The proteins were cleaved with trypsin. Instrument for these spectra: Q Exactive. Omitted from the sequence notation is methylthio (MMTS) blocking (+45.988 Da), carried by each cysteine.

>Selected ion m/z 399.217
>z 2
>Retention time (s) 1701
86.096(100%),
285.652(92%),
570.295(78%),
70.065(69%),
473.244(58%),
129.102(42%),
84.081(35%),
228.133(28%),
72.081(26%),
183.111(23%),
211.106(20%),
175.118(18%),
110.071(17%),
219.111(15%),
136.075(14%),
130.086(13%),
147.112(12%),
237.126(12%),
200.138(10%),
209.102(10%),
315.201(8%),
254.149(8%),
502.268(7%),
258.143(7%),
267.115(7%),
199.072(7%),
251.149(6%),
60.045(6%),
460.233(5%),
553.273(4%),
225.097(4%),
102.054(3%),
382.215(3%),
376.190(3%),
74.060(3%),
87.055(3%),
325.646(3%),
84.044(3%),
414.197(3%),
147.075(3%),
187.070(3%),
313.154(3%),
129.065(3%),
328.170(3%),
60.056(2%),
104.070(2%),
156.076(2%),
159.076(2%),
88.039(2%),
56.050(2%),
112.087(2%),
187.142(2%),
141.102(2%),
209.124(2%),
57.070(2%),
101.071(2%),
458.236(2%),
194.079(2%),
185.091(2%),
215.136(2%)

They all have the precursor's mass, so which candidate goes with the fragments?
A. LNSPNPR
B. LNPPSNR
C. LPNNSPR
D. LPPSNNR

B
The counts of b and y ions that match are 4 for A, 7 for B, 3 for C and 1 for D.

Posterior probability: 85%
Ions assigned:
60.045,imm S
70.065,imm P
86.096,imm L/I
87.055,imm N
112.087,imm R-NH3
175.118,y1+
185.091,int(PS)
200.138,a2+
211.106,b2-NH3+
228.133,b2+
237.126,y4++
285.652,y5++
376.190,y3+
473.244,y4+
553.273,y5-NH3+
570.295,y5+